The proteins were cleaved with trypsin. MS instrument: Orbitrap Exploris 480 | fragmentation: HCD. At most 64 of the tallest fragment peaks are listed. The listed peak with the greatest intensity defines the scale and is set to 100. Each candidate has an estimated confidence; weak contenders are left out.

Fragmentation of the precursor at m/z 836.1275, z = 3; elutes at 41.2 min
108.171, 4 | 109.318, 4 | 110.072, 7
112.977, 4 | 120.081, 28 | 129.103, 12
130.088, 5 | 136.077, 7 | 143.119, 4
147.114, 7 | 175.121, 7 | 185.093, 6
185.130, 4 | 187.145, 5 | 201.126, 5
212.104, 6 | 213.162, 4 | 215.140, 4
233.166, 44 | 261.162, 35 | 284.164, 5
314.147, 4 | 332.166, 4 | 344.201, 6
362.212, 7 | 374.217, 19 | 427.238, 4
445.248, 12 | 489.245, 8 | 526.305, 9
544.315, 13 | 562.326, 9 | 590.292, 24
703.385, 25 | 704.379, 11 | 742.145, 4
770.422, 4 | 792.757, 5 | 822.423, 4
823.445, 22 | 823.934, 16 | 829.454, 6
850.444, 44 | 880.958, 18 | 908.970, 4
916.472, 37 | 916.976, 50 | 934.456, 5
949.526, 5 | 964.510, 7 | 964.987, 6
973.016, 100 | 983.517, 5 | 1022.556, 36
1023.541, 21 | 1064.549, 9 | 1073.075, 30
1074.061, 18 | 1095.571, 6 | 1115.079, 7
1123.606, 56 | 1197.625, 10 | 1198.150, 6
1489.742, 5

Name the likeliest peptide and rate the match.
LFTTVLADRPELSNVFLTDAAGR
Confidence: very likely, 90%

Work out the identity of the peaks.
y1 at 175.121 | y4 at 374.217 | y5 at 489.245 | y6 at 590.292 | y7 at 703.385 | y8 at 850.444 | y9 at 949.526 | y14 at 1489.742 | y15^2 at 823.445 | y16^2 at 880.958 | y17^2 at 916.472 | y18^2 at 973.016 | y19^2 at 1022.556 | y20^2 at 1073.075 | y21^2 at 1123.606 | b2 at 261.162 | b3 at 362.212 | b5 at 562.326 | y18-NH3^2 at 964.510 | y20-NH3^2 at 1064.549 | y21-NH3^2 at 1115.079 | b3-H2O at 344.201 | b4-H2O at 445.248 | b5-H2O at 544.315 | b14-H2O^2 at 770.422 | a2 at 233.166 | internal-LA at 185.130 | internal-LT-CO at 187.145 | internal-TV at 201.126 | internal-VL at 213.162 | internal-LT at 215.140 | F immonium at 120.081 | y17^2 13C at 916.976

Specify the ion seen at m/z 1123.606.
What appears at m/z 1123.606 is y21^2, namely the last 21 residues (TTVLADRPELSNVFLTDAAGR), charge 2+.